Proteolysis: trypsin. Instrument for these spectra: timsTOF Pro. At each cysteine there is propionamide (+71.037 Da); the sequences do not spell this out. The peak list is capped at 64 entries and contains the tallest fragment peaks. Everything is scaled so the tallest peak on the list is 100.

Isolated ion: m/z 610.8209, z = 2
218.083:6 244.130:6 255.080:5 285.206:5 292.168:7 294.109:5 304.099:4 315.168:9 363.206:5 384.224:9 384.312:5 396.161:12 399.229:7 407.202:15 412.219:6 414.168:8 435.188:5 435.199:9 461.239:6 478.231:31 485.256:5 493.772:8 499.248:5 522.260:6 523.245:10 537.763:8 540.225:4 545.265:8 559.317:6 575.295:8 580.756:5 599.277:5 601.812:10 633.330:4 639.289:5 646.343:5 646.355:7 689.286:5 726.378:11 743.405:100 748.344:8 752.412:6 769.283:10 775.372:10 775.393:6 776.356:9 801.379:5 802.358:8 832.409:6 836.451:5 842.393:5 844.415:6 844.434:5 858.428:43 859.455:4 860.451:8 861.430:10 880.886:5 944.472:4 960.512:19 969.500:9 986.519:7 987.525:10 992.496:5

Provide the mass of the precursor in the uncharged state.
The calculation (m/z − 1.00728) × 2 returns 1219.627 Da.

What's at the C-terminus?
K (lysine).

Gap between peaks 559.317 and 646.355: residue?
Here the gap is 87.038, a match for serine (S) with its residue mass of 87.032.

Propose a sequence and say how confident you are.
AYKDPSNLQGK, probability 0.99

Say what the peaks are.
244.130 int. KD, 292.168 int. YK, 315.168 y3-NH3, 363.206 b3, 412.219 int. PSNL, 478.231 b4, 485.256 y9-NH3++, 493.772 y9++, 537.763 b10++, 559.317 y5, 575.295 y10++, 601.812 p-H2O++, 646.355 y6, 726.378 y7-NH3, 743.405 y7, 776.356 b7, 858.428 y8, 969.500 y9-NH3, 986.519 y9

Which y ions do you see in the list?
y5, y6, y7, y8, y9 and y10.